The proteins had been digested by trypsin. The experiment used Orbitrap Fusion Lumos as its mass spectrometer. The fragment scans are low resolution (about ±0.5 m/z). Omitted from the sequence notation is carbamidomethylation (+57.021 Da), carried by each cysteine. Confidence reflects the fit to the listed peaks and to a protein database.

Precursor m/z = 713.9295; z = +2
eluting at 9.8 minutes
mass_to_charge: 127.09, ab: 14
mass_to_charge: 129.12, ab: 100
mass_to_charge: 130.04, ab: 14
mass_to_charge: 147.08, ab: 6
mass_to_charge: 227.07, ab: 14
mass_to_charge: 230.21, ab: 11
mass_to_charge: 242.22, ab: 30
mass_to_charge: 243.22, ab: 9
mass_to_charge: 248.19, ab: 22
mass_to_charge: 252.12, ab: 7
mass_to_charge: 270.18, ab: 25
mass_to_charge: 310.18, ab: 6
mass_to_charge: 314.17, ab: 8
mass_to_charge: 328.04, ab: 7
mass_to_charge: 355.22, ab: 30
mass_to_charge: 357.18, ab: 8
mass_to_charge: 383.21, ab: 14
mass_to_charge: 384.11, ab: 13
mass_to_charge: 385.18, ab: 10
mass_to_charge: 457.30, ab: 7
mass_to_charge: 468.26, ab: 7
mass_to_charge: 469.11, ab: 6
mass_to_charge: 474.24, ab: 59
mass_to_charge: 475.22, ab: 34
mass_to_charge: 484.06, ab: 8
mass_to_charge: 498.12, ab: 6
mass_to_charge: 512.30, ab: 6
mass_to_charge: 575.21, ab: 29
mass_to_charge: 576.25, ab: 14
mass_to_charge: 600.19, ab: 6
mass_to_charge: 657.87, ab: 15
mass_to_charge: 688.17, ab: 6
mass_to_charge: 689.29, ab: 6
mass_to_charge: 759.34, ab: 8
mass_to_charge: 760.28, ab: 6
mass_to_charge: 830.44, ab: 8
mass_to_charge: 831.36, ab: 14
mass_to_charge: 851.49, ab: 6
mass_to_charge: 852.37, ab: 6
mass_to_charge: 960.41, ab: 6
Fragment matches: 147.08 (y1); 248.19 (y2); 474.24 (y4); 575.21 (y5); 688.17 (y6); 759.34 (y7); 830.44 (y8); 657.87 (y12²⁺); 242.22 (b2); 355.22 (b3); 468.26 (b4); 852.37 (b8); 129.12 (y1-H2O); 230.21 (y2-H2O); 457.30 (y4-NH3); 576.25 (y5 iso1)
Peptide: IKLLEAAITPETK
Conf.: confident, 99%
Alternative assignments: n/a
Chemical formula: C65H115N15O20; Calculated monoisotopic mass: 1425.8443 Da; Precursor mass error: +0.1 ppm; Intensity explained: 59%; Cleavages seen: 11 of 12; Order not fixed by the main ion series: P10-E11